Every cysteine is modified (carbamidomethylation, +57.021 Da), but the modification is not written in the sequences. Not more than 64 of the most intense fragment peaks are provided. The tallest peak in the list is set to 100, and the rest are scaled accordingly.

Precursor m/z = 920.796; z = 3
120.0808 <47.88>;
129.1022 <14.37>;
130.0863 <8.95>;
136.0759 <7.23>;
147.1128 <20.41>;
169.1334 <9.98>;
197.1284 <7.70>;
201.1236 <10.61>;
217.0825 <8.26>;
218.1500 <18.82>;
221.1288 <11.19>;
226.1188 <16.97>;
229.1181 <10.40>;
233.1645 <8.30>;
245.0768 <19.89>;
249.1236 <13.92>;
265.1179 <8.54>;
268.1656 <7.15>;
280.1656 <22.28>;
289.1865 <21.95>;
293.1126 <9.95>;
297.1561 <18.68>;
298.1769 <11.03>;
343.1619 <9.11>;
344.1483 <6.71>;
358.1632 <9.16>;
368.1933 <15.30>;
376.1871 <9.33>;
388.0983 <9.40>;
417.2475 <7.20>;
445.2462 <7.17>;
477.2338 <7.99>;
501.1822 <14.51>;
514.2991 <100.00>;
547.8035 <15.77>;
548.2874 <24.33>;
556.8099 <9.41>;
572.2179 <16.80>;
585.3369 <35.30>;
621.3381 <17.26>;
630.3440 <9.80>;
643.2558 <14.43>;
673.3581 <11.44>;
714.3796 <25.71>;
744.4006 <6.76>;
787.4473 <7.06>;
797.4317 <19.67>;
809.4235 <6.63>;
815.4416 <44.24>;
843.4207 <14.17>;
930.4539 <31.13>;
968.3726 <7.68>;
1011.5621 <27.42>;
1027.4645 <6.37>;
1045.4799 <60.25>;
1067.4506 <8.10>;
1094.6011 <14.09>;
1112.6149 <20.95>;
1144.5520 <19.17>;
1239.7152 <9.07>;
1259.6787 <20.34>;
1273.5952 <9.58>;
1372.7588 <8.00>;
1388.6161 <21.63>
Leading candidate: EYVRPGLPVTFIDEVDSEEAPQAAK (confidence 99%)
Modifications: none; Elemental formula: C123H190N30O42; Monoisotopic mass: 2759.3654 Da; Share of listed intensity explained: 90%; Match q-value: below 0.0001; Species: Homo sapiens; Precursor neutral mass: 2759.366 Da
Explained peaks: 147.11 -> y1, 218.15 -> y2, 289.19 -> y3, 417.25 -> y4, 514.30 -> y5, 585.34 -> y6, 714.38 -> y7, 843.42 -> y8, 930.45 -> y9, 1045.48 -> y10, 1144.55 -> y11, 1273.60 -> y12, 1388.62 -> y13, 293.11 -> b2, 548.29 -> b4, 815.44 -> b7, 1011.56 -> b9, 1112.61 -> b10, 556.81 -> b10 2+, 1259.68 -> b11, 630.34 -> b11 2+, 1372.76 -> b12, 744.40 -> b13 2+, 129.10 -> y1-H2O, 130.09 -> y1-NH3, 201.12 -> y2-NH3, 1027.46 -> y10-H2O, 797.43 -> b7-H2O, 1094.60 -> b10-H2O, 547.80 -> b10-H2O 2+, 621.34 -> b11-H2O 2+, 265.12 -> a2, 787.45 -> a7, 169.13 -> PV-CO internal, 197.13 -> PV internal, 217.08 -> SE internal, 221.13 -> TF-CO internal, 226.12 -> PQ internal, 229.12 -> ID internal, 245.08 -> DE internal, 249.12 -> TF internal, 268.17 -> PGL internal, 280.17 -> PVT-H2O internal, 297.16 -> APQ internal, 298.18 -> PVT internal, 344.15 -> DEV internal, 358.16 -> IDE internal, 368.19 -> APQA internal, 376.19 -> FID internal, 445.25 -> PVTF internal, 477.23 -> TFID internal, 673.36 -> PVTFID internal, 120.08 -> imm F, 136.08 -> imm Y

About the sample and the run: The study covers Homo sapiens and Mus musculus. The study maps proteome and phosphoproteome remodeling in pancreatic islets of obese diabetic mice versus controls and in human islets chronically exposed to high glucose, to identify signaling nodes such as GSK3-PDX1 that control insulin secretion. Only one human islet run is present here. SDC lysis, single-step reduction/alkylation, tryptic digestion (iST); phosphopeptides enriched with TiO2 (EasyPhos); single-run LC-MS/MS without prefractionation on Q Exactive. Conditions of this sample: material: pancreatic islets. The protein sample was treated with trypsin for digestion. Measured on Q Exactive (HCD).